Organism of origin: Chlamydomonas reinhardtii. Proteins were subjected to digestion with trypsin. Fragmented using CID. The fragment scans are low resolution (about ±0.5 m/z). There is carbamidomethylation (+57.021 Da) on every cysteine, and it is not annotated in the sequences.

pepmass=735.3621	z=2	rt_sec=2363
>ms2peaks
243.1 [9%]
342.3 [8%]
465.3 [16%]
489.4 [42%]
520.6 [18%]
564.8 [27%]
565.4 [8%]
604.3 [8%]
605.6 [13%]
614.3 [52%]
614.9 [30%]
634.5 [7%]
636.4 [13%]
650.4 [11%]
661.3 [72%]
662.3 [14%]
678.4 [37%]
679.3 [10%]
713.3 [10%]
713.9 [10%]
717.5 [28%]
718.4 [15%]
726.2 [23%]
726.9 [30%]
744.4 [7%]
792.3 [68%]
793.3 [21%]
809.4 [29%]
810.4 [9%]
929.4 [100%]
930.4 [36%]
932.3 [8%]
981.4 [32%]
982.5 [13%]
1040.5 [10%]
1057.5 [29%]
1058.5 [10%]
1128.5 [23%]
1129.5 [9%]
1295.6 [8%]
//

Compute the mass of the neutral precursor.
Computed: 1468.710 Da. Method: (m/z − 1.00728) × 2.

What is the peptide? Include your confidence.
{"LEVAQHMGDNTVR": 0.99}

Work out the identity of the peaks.
243.1 → b2
342.3 → b3
465.3 → y8^2+
489.4 → y4
564.8 → y10^2+
604.3 → y5
614.3 → y11^2+
661.3 → y6
662.3 → y6 iso1
678.4 → b6
679.3 → b6 iso1
726.2 → prec-H2O^2+
792.3 → y7
793.3 → y7 iso1
809.4 → b7
810.4 → b7 iso1
929.4 → y8
930.4 → y8 iso1
981.4 → b9
982.5 → b9 iso1
1040.5 → y9-NH3
1057.5 → y9
1058.5 → y9 iso1
1128.5 → y10
1129.5 → y10 iso1
1295.6 → b12